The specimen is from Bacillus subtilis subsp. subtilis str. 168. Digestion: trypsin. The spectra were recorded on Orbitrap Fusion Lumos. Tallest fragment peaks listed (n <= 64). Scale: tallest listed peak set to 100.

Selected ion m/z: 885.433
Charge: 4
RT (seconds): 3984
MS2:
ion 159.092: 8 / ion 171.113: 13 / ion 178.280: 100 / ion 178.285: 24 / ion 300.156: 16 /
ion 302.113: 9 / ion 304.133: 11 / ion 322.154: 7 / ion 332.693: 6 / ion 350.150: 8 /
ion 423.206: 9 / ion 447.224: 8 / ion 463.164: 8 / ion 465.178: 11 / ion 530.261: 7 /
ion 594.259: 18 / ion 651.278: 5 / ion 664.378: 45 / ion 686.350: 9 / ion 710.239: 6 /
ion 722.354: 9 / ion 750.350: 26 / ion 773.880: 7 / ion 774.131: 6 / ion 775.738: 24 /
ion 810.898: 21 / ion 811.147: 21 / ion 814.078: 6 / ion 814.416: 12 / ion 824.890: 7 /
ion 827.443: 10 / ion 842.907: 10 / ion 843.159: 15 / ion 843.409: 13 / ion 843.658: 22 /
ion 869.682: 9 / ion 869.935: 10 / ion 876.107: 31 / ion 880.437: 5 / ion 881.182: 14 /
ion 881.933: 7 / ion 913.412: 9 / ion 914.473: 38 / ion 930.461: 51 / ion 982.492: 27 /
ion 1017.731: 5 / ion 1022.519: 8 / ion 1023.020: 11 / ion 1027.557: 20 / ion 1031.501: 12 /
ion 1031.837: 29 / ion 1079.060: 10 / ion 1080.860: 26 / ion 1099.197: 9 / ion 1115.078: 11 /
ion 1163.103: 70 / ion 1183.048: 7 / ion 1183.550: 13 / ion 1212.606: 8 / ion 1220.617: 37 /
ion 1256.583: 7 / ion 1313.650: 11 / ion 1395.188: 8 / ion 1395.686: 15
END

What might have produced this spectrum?
GLEFM(ox)GVYWDPALNNVRGEEAFISYPHSPVK (confident)

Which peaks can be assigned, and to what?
[(664.38, "y6"), (332.69, "y6²⁺"), (827.44, "y7 +Y"), (914.47, "y8 +S"), (1027.56, "y9 +I"), (1022.52, "y18²⁺"), (1079.06, "y19²⁺ +L"), (1163.10, "y21²⁺ +PA"), (775.74, "y21³⁺"), (1220.62, "y22²⁺ +D"), (814.08, "y22³⁺"), (1313.65, "y23²⁺ +W"), (876.11, "y23³⁺"), (1395.19, "y24²⁺ +Y"), (930.46, "y24³⁺"), (982.49, "y26³⁺ +GV"), (1031.50, "y27³⁺ +M(ox)"), (842.91, "y29⁴⁺ +EF"), (171.11, "b2 +GL"), (300.16, "b3 +E"), (447.22, "b4 +F"), (594.26, "b5 +M(ox)"), (651.28, "b6 +G"), (750.35, "b7 +V"), (913.41, "b8 +Y"), (1183.05, "b21²⁺"), (1256.58, "b22²⁺ +F"), (530.26, "b5-CH4SO"), (686.35, "b7-CH4SO"), (722.35, "a7"), (881.18, "prec-NH3⁴⁺"), (302.11, "int WD"), (304.13, "int M(ox)GV"), (322.15, "int YW-CO"), (350.15, "int YW"), (465.18, "int YWD"), (159.09, "Imm-W"), (814.42, "y22³⁺ 13C"), (843.16, "y29⁴⁺ 13C"), (843.41, "y29⁴⁺ 13C2"), (843.66, "y29⁴⁺ 13C3"), (1023.02, "y18²⁺ 13C"), (1031.84, "y27³⁺ 13C"), (1183.55, "b21²⁺ 13C"), (1395.69, "y24²⁺ 13C")]